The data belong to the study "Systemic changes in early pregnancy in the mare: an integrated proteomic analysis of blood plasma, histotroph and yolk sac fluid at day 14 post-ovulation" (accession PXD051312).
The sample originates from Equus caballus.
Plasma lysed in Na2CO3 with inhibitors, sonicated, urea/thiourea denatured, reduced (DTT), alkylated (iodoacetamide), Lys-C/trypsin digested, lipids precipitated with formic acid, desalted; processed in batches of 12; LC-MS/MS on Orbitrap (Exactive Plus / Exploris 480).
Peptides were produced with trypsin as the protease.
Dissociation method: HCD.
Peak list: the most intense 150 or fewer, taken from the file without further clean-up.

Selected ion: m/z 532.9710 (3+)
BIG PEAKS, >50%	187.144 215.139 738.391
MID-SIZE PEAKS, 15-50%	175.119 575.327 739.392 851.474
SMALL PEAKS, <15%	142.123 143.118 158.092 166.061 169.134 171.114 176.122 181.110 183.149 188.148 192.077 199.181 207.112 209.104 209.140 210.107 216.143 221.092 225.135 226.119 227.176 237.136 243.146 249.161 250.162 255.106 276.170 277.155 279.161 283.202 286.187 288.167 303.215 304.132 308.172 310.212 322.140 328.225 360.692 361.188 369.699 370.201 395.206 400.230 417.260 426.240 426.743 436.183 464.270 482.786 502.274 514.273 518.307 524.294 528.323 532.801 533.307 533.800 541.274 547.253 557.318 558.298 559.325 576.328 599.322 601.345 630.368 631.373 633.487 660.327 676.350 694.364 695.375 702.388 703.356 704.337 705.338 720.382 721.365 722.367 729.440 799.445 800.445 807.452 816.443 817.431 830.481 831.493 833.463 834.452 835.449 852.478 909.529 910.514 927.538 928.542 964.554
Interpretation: AHVSFKPTVAQQRK
Confidence: 0.90
Chemical formula: C71H117N23O19
Calculated monoisotopic mass: 1595.8896 Da
Intensity explained: 8%
Cleavages seen: 10 of 13
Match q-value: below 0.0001
Neutral mass: 1595.891 Da
Order taken from the database: A1-H2, R13-K14
Fragment assignments: y2 at 303.22; y4 at 559.33; y5 at 630.37; y6 at 729.44; y7 at 830.48; y8 at 927.54; y8 2+ at 464.27; y9 2+ at 528.32; b2 at 209.10; b3 at 308.17; b4 at 395.21; y2-NH3 at 286.19; y8-H2O at 909.53; y8-NH3 at 910.51; a2 at 181.11; b2 iso1 at 210.11; y5 iso1 at 631.37; y8 iso1 at 928.54
Further peaks fit a co-eluting peptide: TLIYGTNKR, charge 2, m/z 533.31; its peaks: y1 at 175.12; b2 at 215.14; b3 at 328.23; y3 at 417.26; y4 at 518.31; y5 at 575.33; y6 at 738.39; y7 at 851.47; y8 at 964.55